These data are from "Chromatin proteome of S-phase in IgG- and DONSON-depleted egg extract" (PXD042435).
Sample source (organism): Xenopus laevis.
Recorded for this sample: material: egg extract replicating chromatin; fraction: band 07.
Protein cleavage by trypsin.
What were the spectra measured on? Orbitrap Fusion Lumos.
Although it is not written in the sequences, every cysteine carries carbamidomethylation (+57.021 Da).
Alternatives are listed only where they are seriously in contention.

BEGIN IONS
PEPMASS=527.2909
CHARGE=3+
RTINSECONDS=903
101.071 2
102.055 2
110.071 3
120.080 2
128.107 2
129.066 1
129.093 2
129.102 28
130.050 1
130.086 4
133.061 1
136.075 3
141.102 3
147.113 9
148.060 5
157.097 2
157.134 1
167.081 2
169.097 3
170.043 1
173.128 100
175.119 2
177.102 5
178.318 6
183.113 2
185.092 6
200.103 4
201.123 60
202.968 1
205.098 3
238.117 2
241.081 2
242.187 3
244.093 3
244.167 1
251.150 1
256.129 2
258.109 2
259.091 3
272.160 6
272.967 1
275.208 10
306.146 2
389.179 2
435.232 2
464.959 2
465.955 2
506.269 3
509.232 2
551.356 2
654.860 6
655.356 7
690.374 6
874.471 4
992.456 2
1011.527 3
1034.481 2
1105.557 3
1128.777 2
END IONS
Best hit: SLAPSIHGHEYIKK
Confidence: 0.99
Theoretical neutral mass: 1578.8518 Da | Matched intensity: 80% | Bond coverage: 7 of 13 | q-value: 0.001 | Neutral mass: 1578.851 Da
Fragment ions:
a2	173.128
b2	201.123
y1-18	129.102
y2	275.208
y1	147.113
y11(2+) iso1	655.356
y11(2+)	654.860
b3	272.160
y12(2+)	690.374
internal-PS	185.092
y1-17	130.086
y7	874.471
y8(2+)	506.269
immonium Y	136.075
immonium H	110.071
internal-AP-28	141.102
y8	1011.527
internal-IK	242.187
internal-AP	169.097
internal-APS	256.129
internal-PS-18	167.081
internal-APS-18	238.117
internal-PSIH	435.232
internal-PS-28	157.097
y4	551.356
b2-18	183.113
immonium E	102.055
internal-IH	251.150
a3	244.167